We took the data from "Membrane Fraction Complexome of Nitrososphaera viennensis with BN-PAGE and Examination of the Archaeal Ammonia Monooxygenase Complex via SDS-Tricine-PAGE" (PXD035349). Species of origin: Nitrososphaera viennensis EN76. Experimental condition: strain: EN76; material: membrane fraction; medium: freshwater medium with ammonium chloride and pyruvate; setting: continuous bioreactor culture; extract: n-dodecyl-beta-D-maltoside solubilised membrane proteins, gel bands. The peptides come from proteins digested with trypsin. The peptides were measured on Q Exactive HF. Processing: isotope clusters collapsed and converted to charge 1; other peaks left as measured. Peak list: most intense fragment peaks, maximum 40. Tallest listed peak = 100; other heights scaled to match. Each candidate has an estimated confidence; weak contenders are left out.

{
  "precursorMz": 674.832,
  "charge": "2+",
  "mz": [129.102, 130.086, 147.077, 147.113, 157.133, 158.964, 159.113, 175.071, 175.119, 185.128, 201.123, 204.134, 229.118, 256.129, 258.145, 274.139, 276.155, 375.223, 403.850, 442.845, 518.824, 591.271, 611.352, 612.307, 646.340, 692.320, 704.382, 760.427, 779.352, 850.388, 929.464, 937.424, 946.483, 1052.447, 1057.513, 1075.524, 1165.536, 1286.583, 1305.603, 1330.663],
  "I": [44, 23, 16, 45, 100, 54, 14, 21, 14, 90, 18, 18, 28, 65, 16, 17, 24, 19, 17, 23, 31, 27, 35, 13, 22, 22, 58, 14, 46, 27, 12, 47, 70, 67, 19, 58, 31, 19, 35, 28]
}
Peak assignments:
* 129.10 = y1-H2O
* 130.09 = y1-NH3
* 147.08 = a2
* 147.11 = y1
* 175.07 = b2
* 256.13 = b3-H2O
* 258.15 = y2-H2O
* 274.14 = b3
* 276.16 = y2
* 375.22 = y3
* 704.38 = y6
* 929.46 = y8-NH3
* 946.48 = y8
* 1057.51 = y9-H2O
* 1075.52 = y9
Proposed peptides:
  SSVENQTDLVEK, 99%
Chemical formula: C55H93N15O24; Share of listed intensity explained: 38%; Bonds covered: 7 of 11; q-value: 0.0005; Precursor neutral mass: 1347.649 Da; Stretches of unproven order: N5-Q6, T7-L9